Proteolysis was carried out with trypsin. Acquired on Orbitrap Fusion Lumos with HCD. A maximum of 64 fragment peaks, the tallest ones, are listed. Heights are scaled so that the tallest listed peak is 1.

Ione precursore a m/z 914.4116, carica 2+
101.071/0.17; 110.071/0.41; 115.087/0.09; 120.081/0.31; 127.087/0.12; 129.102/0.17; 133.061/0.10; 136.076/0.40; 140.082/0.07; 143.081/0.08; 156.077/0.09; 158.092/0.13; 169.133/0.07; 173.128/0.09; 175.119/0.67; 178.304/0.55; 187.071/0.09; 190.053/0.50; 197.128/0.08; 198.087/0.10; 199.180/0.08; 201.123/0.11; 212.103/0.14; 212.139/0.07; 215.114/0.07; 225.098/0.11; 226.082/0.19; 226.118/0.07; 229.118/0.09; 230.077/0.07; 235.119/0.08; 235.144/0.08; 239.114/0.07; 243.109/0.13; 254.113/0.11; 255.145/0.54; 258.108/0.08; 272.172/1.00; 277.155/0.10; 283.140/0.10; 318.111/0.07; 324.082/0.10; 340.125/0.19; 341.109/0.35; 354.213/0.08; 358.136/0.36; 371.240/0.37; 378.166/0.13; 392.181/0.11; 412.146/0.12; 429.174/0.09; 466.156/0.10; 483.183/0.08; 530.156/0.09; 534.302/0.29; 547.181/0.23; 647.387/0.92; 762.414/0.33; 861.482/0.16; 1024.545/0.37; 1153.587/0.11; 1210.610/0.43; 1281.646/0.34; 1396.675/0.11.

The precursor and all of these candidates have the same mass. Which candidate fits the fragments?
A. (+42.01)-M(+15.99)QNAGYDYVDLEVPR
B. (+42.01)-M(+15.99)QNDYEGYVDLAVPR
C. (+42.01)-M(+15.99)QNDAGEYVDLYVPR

C, which is (+42.01)-M(+15.99)QNDAGEYVDLYVPR. b and y ions matched: 6 for A, 8 for B and 15 for C.

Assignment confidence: 0.99
Identified fragments: 101.071 immonium Q | 136.076 immonium Y | 158.092 y1-NH3 | 169.133 int(VP-CO) | 175.119 y1 | 187.071 int(DA) | 190.053 b1 | 197.128 int(VP) | 201.123 int(DL-CO) | 215.114 int(QN-CO) | 229.118 int(DL) | 230.077 int(ND) | 243.109 int(QN) | 254.113 b2-CH4SO | 255.145 y2-NH3 | 258.108 int(AGE) | 272.172 y2 | 277.155 int(LY) | 318.111 b2 | 354.213 y3-NH3 | 358.136 int(QND) | 371.240 y3 | 378.166 int(YVD) | 392.181 int(EYV) | 429.174 int(QNDA) | 483.183 b4-CH4SO | 530.156 b4-NH3 | 534.302 y4 | 547.181 b4 | 647.387 y5 | 762.414 y6 | 861.482 y7 | 1024.545 y8 | 1153.587 y9 | 1210.610 y10 | 1281.646 y11 | 1396.675 y12